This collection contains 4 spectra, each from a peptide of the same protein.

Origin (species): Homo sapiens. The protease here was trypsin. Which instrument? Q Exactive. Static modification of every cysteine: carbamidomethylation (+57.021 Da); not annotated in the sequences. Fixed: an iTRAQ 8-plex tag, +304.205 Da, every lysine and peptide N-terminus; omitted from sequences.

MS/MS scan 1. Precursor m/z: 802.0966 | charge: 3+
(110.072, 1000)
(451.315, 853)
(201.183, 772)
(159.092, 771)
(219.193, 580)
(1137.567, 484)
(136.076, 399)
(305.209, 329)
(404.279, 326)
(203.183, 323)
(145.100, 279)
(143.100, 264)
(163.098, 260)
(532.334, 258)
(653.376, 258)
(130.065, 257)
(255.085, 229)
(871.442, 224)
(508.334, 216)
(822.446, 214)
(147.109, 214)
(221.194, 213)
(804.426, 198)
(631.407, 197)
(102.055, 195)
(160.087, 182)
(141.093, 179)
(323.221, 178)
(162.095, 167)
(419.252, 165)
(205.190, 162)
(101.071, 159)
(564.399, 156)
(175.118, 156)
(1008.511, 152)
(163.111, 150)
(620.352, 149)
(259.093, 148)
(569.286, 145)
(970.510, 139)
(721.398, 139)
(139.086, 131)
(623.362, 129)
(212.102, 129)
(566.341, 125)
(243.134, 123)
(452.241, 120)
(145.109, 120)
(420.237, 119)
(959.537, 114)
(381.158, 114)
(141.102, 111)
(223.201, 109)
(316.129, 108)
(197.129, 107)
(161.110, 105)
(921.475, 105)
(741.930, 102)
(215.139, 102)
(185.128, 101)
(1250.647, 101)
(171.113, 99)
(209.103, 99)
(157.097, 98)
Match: DSITTWEILAVSMSDK
Confidence: 99%
Fragment matches: y1 (451.315); y2 (566.341); y3 (653.376); y5 (871.442); y6 (970.510); b1 (420.237); b3 (620.352); b4 (721.398); b5 (822.446); b7 (1137.567); b8 (1250.647); E immonium (102.055); W immonium (159.092); whole tag (305.209)

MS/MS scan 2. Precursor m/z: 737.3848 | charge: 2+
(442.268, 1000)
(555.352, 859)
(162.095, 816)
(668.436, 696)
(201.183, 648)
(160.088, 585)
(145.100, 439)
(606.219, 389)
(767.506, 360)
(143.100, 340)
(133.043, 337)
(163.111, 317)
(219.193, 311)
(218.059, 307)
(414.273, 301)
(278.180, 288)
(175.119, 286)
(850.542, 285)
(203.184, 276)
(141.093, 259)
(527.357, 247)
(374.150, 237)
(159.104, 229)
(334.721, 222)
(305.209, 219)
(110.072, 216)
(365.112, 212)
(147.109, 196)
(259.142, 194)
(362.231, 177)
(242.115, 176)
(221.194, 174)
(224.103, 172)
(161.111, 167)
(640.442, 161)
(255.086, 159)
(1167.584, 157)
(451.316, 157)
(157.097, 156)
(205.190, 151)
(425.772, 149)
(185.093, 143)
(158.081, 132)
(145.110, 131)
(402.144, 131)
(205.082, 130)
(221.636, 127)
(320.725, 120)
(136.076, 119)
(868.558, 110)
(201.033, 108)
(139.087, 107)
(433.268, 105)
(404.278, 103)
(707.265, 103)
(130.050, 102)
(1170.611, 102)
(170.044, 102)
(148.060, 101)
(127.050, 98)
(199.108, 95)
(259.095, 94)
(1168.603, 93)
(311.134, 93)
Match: HLIVTPSGCGE
Confidence: 99%
Fragment matches: y1 (148.060); y2 (205.082); y3 (365.112); y6 (606.219); y7 (707.265); b1 (442.268); b2 (555.352); b3 (668.436); b4 (767.506); b5 (868.558); y1-H2O (130.050); b5-H2O (850.542); b5-H2O++ (425.772); a1 (414.273); a2 (527.357); a3 (640.442); internal-PSG-H2O (224.103); internal-PSG (242.115); internal-PSGC (402.144); H immonium (110.072); C(cam) immonium (133.043)

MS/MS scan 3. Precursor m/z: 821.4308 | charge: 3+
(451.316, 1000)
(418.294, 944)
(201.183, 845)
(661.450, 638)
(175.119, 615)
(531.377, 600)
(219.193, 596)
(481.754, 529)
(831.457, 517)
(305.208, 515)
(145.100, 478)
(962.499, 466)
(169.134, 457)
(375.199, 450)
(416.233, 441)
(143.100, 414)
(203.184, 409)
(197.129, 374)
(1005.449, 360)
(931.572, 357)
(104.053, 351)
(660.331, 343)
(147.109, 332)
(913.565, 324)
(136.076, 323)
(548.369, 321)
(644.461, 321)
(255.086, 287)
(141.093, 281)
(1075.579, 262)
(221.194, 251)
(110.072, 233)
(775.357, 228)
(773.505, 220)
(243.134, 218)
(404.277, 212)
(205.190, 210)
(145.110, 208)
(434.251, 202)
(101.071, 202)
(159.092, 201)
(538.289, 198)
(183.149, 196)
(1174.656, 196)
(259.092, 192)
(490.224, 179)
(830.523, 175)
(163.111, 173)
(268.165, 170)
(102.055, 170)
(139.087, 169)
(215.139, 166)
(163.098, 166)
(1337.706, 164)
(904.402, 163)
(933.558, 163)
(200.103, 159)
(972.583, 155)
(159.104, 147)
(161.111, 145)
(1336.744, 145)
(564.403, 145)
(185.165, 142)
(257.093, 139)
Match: ILLQ[+0.9840]GTPVAQMTEDAVDAER
Confidence: 99%
Fragment matches: y1 (175.119); y3 (375.199); y4 (490.224); y6 (660.331); y7 (775.357); y8 (904.402); y9 (1005.449); b1 (418.294); b2 (531.377); b3 (644.461); b4 (773.505); b5 (830.523); b6 (931.572); b6-H2O (913.565); internal-PVA (268.165); Q immonium (101.071); E immonium (102.055); M immonium (104.053)

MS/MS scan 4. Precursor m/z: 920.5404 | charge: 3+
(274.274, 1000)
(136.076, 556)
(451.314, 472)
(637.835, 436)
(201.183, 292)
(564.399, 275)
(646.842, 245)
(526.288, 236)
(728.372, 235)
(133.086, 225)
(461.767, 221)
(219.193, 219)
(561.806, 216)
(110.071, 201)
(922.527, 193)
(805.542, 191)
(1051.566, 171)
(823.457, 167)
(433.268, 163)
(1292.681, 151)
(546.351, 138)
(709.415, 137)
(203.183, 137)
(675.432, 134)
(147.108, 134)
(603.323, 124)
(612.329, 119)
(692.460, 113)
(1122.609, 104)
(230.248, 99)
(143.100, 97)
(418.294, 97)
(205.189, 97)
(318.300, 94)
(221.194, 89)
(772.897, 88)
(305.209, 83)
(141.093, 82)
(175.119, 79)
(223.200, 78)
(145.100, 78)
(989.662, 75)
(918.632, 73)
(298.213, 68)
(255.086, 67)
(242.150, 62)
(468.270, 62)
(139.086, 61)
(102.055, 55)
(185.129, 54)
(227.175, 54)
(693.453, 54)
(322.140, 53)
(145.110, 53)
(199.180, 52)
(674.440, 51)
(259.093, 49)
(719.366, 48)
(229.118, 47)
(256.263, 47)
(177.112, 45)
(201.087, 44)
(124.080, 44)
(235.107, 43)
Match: QLYNVEATSYALLALLQLK
Confidence: 99%
Fragment matches: y1 (451.314); y2 (564.399); y3 (692.460); y4 (805.542); y5 (918.632); y6 (989.662); b1 (433.268); b2 (546.351); b3 (709.415); b4 (823.457); b5 (922.527); b6 (1051.566); b7 (1122.609); y3-NH3 (675.432); b9-H2O (1292.681); internal-ALL (298.213); internal-SYA (322.140); E immonium (102.055); Y immonium (136.076); whole tag (305.209)

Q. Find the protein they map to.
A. Complement C3 (C3, P01024).